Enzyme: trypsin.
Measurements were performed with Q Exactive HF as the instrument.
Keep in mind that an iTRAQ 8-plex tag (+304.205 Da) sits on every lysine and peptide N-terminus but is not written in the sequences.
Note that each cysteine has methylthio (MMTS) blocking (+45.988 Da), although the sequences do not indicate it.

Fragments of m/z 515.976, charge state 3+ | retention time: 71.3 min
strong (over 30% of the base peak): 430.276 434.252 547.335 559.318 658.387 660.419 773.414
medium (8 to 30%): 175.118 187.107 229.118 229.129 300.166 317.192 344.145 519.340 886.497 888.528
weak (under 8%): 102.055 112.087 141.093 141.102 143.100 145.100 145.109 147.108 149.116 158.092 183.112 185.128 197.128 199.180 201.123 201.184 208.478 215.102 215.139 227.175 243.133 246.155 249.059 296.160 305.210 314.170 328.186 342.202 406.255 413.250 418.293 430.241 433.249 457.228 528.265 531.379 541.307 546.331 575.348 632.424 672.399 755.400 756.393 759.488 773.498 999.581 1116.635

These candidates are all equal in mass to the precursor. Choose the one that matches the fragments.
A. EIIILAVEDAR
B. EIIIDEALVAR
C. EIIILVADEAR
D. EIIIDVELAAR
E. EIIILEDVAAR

Candidate D. Per candidate, the matched b and y ions number 9 for A, 11 for B, 9 for C, 15 for D and 10 for E.

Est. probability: 99%
Peak labels:
y1: 175.118
y2: 246.155
y3: 317.192
y4: 430.276
y5: 559.318
y6: 658.387
y7: 773.414
y8: 886.497
y9: 999.581
b1: 434.252
b2: 547.335
b3: 660.419
b4: 773.498
b5: 888.528
b7: 1116.635
y1-NH3: 158.092
y2-NH3: 229.129
y3-NH3: 300.166
y4-NH3: 413.250
y5-H2O: 541.307
y7-H2O: 755.400
y7-NH3: 756.393
a1: 406.255
a2: 519.340
a3: 632.424
int. LA: 185.128
int. DV-CO: 187.107
int. II-CO: 199.180
int. ID-CO: 201.123
int. DV: 215.102
int. EL-CO: 215.139
int. II: 227.175
int. ID: 229.118
int. EL: 243.133
int. ELA-H2O: 296.160
int. ELA: 314.170
int. IDV: 328.186
int. IID: 342.202
int. DVE: 344.145
int. IDVE: 457.228
Imm-E: 102.055
Imm-R-NH3: 112.087
tag ion: 305.210